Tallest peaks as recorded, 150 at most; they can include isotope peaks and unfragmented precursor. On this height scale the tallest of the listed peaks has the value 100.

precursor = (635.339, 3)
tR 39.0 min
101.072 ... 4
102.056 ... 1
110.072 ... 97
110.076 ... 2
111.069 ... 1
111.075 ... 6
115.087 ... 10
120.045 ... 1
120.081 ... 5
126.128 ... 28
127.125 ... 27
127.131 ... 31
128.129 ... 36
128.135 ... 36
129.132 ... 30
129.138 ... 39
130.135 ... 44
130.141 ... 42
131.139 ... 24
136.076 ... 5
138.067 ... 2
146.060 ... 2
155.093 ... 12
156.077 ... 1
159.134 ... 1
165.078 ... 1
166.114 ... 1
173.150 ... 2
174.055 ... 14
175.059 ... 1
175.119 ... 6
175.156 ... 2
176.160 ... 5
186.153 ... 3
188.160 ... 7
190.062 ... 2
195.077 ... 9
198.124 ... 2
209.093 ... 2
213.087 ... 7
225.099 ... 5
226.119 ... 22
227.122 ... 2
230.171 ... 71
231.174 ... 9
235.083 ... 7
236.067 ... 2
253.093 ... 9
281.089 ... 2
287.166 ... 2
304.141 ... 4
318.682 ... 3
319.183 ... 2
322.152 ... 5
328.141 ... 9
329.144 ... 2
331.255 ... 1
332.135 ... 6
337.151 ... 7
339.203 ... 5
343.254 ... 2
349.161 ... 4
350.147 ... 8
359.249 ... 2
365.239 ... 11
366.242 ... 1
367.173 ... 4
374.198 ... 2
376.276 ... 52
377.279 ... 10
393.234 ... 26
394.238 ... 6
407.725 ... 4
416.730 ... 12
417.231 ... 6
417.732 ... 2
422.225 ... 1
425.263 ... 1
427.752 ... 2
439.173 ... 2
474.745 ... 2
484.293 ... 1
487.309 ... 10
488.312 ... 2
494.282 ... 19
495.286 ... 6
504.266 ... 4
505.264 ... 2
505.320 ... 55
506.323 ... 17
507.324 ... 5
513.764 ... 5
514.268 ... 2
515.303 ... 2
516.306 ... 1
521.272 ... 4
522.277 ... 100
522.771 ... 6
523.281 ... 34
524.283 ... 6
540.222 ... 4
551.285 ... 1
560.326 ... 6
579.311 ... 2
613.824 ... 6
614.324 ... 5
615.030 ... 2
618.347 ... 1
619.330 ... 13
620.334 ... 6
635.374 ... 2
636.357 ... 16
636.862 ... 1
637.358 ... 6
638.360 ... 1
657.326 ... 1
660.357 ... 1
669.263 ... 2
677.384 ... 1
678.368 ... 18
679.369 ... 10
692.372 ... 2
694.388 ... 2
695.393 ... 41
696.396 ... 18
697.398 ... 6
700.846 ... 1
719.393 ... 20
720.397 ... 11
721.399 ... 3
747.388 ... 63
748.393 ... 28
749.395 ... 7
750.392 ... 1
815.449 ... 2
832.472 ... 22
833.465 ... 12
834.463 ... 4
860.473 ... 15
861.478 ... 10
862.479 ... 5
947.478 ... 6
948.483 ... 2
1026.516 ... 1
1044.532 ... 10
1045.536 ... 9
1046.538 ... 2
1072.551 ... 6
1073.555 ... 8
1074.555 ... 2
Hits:
- [+229.1629]-YEPQLPDHW[+3.9949]EK[+229.1629] | 90%
Molecular formula: C82[13C]8H132N18[15N]2O25
Calculated monoisotopic mass: 1902.9882 Da
Share of listed intensity explained: 85%
Source protein: Laminin subunit beta-1 (Lamb1, P02469)
Measured neutral mass: 1902.995 Da
Labelled peaks:
376.28  y1 +K[+229.1629]
505.32  y2 +E
695.39  y3 +W[+3.9949]
416.73  y4 2+ +H
947.48  y5 +D
1044.53  y6 +P
522.77  y6 2+
579.31  y7 2+ +L
393.23  b1 +[+229.1629]-Y
522.28  b2 +E
619.33  b3 +P
747.39  b4 +Q
860.47  b5 +L
1072.55  b7 +PD
359.25  y1-NH3
487.31  y2-H2O
677.38  y3-H2O
678.37  y3-NH3
407.73  y4-H2O 2+
1026.52  y6-H2O
513.76  y6-H2O 2+
504.27  b2-H2O
365.24  a1
494.28  a2
719.39  a4
832.47  a5
198.12  int PQ-CO
213.09  int PD
225.10  int DH-CO
226.12  int PQ
253.09  int DH
328.14  int HW[+3.9949]
339.20  int PQL
350.15  int PDH
540.22  int PDHW[+3.9949]
551.29  int PQLPD
669.26  int PDHW[+3.9949]E
101.07  imm. Q
102.06  imm. E
110.07  imm. H
136.08  imm. Y
230.17  tag ion
126.13  reporter ion
127.13  reporter ion
127.13  reporter ion
128.13  reporter ion
128.14  reporter ion
129.13  reporter ion
129.14  reporter ion
130.14  reporter ion
130.14  reporter ion
131.14  reporter ion
111.08  imm. H M+1
227.12  int PQ M+1
231.17  tag ion M+1
329.14  int HW[+3.9949] M+1
366.24  a1 M+1
377.28  y1 M+1
394.24  b1 M+1
417.23  y4 2+ M+1
417.73  y4 2+ M+2
488.31  y2-H2O M+1
495.29  a2 M+1
506.32  y2 M+1
507.32  y2 M+2
514.27  y6-H2O 2+ M+1
523.28  b2 M+1
524.28  b2 M+2
620.33  b3 M+1
679.37  y3-NH3 M+1
696.40  y3 M+1
697.40  y3 M+2
720.40  a4 M+1
721.40  a4 M+2
748.39  b4 M+1
749.40  b4 M+2
750.39  b4 M+3
861.48  b5 M+1
862.48  b5 M+2
948.48  y5 M+1
1045.54  y6 M+1
1046.54  y6 M+2
1073.56  b7 M+1
1074.56  b7 M+2

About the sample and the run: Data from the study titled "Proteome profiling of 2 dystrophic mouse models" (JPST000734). Species: Mus musculus. Sample conditions: strain: C57BL/6 background; material: tibialis anterior muscle; health: mixed: healthy and Duchenne muscular dystrophy models; time: 80 weeks of age; multiplexed genotypes: wild type, mdx, mdx52 (3 mice each); fraction: IEF fraction 60. Digestion of the proteins employed trypsin. Fragmentation by HCD; spectra measured on Q Exactive.